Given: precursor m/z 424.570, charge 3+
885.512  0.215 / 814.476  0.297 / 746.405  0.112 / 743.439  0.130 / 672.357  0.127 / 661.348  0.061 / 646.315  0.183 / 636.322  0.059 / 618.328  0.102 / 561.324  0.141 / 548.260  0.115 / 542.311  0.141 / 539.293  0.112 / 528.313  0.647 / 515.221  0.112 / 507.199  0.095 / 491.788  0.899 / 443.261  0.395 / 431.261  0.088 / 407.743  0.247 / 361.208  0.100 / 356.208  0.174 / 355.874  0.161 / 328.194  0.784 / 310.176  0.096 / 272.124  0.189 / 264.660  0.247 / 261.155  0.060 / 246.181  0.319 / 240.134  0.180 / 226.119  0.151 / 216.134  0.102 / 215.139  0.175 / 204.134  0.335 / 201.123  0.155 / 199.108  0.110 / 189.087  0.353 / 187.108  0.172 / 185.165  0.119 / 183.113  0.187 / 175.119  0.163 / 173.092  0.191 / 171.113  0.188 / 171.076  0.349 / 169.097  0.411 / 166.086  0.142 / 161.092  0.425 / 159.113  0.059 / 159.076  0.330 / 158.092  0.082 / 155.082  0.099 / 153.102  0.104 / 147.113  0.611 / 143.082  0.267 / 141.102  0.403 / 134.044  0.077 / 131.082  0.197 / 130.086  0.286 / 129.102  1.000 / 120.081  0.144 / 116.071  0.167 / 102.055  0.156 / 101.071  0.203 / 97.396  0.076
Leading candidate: TSTPAASKPGAVGK
Conf.: almost certain
PTMs: none
Chemical formula: C54H94N16O19
Monoisotopic mass: 1270.6881 Da
Cleavages seen: 9 of 13
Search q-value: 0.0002
Source protein: ATP synthase subunit beta (PLOB_00007188, A0ABN8QMF7)
Residues: 60-73
Species: Porites lobata
Precursor neutral mass: 1270.688 Da
Order taken from the database: T1-S2, S7-K8, G10-V12
Peak annotations:
| m/z | ion |
|---|---|
| 147.113 | y1 |
| 204.134 | y2 |
| 431.261 | y5 |
| 216.134 | y5^2 |
| 528.313 | y6 |
| 264.660 | y6^2 |
| 743.439 | y8 |
| 814.476 | y9 |
| 407.743 | y9^2 |
| 885.512 | y10 |
| 443.261 | y10^2 |
| 491.788 | y11^2 |
| 328.194 | y11^3 |
| 542.311 | y12^2 |
| 189.087 | b2 |
| 129.102 | y1-18 |
| 130.086 | y1-17 |
| 187.108 | y2-17 |
| 171.076 | b2-18 |
| 272.124 | b3-18 |
| 161.092 | a2 |
| 131.082 | internal-AS-28 |
| 141.102 | internal-PA-28 |
| 143.082 | internal-AA |
| 155.082 | internal-PG |
| 159.076 | internal-AS |
| 169.097 | internal-PA |
| 171.113 | internal-AV |
| 199.108 | internal-TP |
| 226.119 | internal-PGA |
| 240.134 | internal-PAA |

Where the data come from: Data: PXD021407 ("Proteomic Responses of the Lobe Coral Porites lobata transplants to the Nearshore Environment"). The biological source of the sample is Porites lobata. Recorded for this sample: material: coral fragment; extract: host S9 post-mitochondrial protein fraction, tryptic digest. The proteins underwent trypsin digestion. For these measurements the instrument was Q Exactive and fragmentation was done by HCD.